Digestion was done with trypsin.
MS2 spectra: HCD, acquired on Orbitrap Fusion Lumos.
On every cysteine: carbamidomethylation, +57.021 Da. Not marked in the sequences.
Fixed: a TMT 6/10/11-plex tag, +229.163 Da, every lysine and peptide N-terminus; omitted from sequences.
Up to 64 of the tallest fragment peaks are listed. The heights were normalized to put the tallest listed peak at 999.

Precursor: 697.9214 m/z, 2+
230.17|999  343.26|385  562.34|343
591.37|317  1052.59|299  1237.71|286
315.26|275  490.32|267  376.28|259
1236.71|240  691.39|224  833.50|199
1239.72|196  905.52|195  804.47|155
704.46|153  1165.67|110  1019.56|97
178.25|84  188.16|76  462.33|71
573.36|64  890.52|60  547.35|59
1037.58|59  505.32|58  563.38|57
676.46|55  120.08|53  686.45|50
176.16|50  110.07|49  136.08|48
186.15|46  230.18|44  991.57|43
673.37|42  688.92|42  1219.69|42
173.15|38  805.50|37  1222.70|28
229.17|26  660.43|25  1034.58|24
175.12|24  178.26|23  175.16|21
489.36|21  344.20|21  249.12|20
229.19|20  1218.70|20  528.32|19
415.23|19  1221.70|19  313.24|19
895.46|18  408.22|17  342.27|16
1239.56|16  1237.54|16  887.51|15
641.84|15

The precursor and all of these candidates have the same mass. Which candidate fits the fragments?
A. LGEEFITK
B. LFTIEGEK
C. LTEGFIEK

Answer B: LFTIEGEK. Matched b and y ions per candidate: 4 for A, 14 for B and 6 for C.

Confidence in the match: very strong, 99%
Interpreted peaks: 376.28 (y1); 505.32 (y2); 562.34 (y3); 691.39 (y4); 804.47 (y5); 905.52 (y6); 1052.59 (y7); 343.26 (b1); 490.32 (b2); 591.37 (b3); 704.46 (b4); 833.50 (b5); 890.52 (b6); 1019.56 (b7); 673.37 (y4-H2O); 887.51 (y6-H2O); 1034.58 (y7-H2O); 573.36 (b3-H2O); 686.45 (b4-H2O); 315.26 (a1); 462.33 (a2); 563.38 (a3); 676.46 (a4); 805.50 (a5); 991.57 (a7); 688.92 (p-H2O++); 249.12 (int(FT)); 120.08 (imm F); 230.17 (whole tag)